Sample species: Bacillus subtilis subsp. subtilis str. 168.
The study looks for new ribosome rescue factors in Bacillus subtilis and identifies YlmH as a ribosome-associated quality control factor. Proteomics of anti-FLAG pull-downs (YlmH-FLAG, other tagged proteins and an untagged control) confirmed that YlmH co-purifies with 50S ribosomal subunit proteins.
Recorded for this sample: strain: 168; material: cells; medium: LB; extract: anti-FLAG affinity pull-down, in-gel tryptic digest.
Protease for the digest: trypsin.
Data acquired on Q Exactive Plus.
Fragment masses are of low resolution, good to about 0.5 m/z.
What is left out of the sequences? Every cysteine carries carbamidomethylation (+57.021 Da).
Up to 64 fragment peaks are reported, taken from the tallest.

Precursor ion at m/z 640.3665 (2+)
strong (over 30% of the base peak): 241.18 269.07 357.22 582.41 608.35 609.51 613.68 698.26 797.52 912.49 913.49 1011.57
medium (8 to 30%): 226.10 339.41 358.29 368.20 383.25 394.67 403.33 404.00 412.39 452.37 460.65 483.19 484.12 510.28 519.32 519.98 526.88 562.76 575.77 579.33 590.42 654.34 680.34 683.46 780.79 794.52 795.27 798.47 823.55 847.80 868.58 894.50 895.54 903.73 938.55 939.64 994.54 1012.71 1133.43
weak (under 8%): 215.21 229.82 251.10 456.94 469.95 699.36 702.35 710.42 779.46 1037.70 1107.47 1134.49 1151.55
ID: [Delta:H(2)C(2)]-ELVDNTPKPLK, probability 0.85
PTMs: an acetaldehyde adduct on the N-terminus | Protein's organism: Bacillus subtilis | Residues the ladder does not order: P9-K11
Peak labels: 241.18 a2 | 251.10 b2-18 | 269.07 b2 | 357.22 y3 | 358.29 y3 iso1 | 368.20 b3 | 456.94 y8^2 | 483.19 b4 | 484.12 b4 iso1 | 562.76 y10^2 | 579.33 b5-18 | 582.41 y5 | 680.34 b6-18 | 683.46 y6 | 698.26 b6 | 699.36 b6 iso1 | 779.46 y7-18 | 795.27 b7 | 797.52 y7 | 798.47 y7 iso1 | 894.50 y8-18 | 912.49 y8 | 913.49 y8 iso1 | 994.54 y9-17 | 1011.57 y9 | 1012.71 y9 iso1 | 1107.47 y10-17